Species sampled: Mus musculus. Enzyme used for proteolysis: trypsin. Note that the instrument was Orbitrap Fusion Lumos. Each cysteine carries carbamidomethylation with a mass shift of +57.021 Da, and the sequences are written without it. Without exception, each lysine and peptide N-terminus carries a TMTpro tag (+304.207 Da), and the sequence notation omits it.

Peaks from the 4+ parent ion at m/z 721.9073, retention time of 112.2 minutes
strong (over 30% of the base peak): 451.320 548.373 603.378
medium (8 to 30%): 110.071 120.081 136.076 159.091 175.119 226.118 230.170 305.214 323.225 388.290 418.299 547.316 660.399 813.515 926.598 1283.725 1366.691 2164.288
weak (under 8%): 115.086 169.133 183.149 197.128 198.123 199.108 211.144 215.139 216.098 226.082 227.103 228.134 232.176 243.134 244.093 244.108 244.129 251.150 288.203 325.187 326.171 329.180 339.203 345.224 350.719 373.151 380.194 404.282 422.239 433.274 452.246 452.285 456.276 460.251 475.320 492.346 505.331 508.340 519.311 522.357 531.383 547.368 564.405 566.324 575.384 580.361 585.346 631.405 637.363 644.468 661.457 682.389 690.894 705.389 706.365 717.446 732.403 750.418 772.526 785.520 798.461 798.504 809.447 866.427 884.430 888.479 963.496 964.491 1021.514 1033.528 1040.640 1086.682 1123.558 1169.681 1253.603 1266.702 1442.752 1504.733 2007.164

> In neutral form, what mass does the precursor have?
Neutral mass = 4 × (m/z − 1.00728) = 2883.600 Da.

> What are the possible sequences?
LGQPLLNENPQLTEGWEIPK
Confidence: almost certain, 99%

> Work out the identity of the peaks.
159.09 → immonium W
183.15 → PL-CO internal
197.13 → LT-H2O internal
198.12 → QP-CO internal
211.14 → PL internal
215.14 → LT internal
216.10 → NE-CO internal
226.08 → NE-H2O internal
226.12 → QP internal
228.13 → LN internal
243.13 → EI internal
244.09 → NE internal
244.11 → GW internal
305.21 → whole tag
339.20 → QPL internal
373.15 → EGW internal
418.30 → b1
451.32 → y1
452.29 → QPLL internal
475.32 → b2
548.37 → y2
575.38 → a3
603.38 → b3
661.46 → y3
785.52 → a5
813.52 → b5
926.60 → b6
1040.64 → b7
1169.68 → b8
1266.70 → b9-NH3
1283.73 → b9